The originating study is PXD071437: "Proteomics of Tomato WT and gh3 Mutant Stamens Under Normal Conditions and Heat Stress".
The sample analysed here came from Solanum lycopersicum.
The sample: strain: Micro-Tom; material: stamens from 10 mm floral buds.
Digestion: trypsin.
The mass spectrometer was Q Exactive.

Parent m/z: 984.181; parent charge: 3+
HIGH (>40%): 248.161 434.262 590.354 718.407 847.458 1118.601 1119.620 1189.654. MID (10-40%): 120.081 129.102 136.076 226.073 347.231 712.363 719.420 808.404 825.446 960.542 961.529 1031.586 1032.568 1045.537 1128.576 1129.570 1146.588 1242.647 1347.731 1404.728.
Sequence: LGNGLQELGYTIVSTGGTASALEGAGVSVTK
Conf.: 0.99
Mods: none | Theoretical neutral mass: 2949.5295 Da | Matched intensity: 83% | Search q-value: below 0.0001 | Measured neutral mass: 2949.521 Da | Order taken from the database: L1-E7, G9-Y10, I12-T15, G17-T18, G24-A25, G26-V27, T30-K31
Fragment assignments: y1-H2O = 129.102, Imm-Y = 136.076, y2 = 248.161, y3 = 347.231, y4 = 434.262, y6 = 590.354, b7 = 712.363, y8 = 718.407, b8 = 825.446, y9 = 847.458, y10 = 960.542, y11 = 1031.586, b10 = 1045.537, y12 = 1118.601, b11-H2O = 1128.576, b11-NH3 = 1129.570, b11 = 1146.588, y13 = 1189.654, b12-NH3 = 1242.647, y15 = 1347.731, y16 = 1404.728